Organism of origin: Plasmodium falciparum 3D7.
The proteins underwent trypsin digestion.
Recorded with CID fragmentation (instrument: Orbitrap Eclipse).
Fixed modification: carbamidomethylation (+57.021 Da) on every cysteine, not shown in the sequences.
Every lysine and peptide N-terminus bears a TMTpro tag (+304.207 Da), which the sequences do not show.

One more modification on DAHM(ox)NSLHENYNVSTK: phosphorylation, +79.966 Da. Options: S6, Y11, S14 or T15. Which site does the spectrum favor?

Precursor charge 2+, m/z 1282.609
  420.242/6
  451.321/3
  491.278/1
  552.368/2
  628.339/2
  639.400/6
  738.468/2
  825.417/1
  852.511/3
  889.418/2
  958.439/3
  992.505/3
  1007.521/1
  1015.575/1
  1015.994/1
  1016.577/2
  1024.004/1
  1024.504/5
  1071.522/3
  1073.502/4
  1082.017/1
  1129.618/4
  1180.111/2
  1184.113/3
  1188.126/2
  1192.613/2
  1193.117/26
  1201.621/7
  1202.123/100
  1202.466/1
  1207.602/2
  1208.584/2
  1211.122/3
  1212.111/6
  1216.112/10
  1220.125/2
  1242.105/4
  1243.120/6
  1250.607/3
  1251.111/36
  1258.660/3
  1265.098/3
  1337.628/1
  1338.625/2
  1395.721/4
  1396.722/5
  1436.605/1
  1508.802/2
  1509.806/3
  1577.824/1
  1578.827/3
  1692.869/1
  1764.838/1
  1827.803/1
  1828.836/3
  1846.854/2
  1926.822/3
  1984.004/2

The modified residue is S6: DAHM(ox)NS(ph)LHENYNVSTK. There is a fit between y7 at 1129.618, y8 at 1258.660 and y9 at 1395.721 and S6, and none between y7 at 1129.618, y8 at 1258.660 and y9 at 1395.721 and Y11. It is S6, and not S14, that fits y3 at 639.400, y7 at 1129.618 and y9 at 1395.721. Take y3 at 639.400, y7 at 1129.618 and y9 at 1395.721: this evidence fits S6 and not T15.

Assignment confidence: 0.99
Annotated peaks: b1 = 420.242 | y1 = 451.321 | b2 = 491.278 | y2 = 552.368 | b3 = 628.339 | y3 = 639.400 | y4 = 738.468 | b5-64 = 825.417 | y5 = 852.511 | b5 = 889.418 | b6-98 = 958.439 | y6 = 1015.575 | y15-98^2 = 1024.004 | b7-98 = 1071.522 | y7 = 1129.618 | b8-98 = 1208.584 | parent-64^2 = 1250.607 | y8 = 1258.660 | b9-98 = 1337.628 | b9-98 isotope = 1338.625 | y9 = 1395.721 | y9 isotope = 1396.722 | y10 = 1508.802 | y11-98 = 1577.824